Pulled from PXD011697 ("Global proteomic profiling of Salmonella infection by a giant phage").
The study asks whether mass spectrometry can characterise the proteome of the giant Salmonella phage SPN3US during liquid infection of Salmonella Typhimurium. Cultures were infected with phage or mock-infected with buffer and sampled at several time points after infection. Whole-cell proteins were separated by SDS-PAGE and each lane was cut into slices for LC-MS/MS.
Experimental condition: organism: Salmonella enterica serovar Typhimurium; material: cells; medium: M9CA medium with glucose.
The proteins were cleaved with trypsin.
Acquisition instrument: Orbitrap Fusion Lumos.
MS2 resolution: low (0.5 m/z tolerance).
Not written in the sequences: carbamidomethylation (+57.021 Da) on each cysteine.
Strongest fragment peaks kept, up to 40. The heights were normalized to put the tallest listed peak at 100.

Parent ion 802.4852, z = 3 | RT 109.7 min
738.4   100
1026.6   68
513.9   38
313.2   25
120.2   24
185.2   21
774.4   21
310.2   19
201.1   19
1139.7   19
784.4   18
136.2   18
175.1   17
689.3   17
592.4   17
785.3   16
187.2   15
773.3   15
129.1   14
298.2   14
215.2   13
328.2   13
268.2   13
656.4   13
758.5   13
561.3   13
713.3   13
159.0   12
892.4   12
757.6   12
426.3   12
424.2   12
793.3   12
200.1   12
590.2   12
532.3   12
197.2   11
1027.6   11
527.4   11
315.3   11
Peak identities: 120.2: imm. F, 159.0: imm. W, 175.1: y(1), 187.2: a(2), 200.1: b(4)(2+), 215.2: b(2), 310.2: b(3)-18, 328.2: b(3), 513.9: y(9)(2+), 527.4: b(5), 532.3: y(4), 713.3: b(6), 1026.6: y(9), 1027.6: y(9) M+1, 1139.7: y(10)
Rank 1: LTLAQWQAQLIIPVAVKPLFR
Estimated probability: 0.90
Formula: C116H189N29O26
Precursor error: -0.9 ppm
Matched intensity: 39%
Cleavages seen: 9 of 20
Neutral mass: 2404.434 Da
Residues the ladder does not order: L1-T2, Q7-I11, P13-K17, P18-F20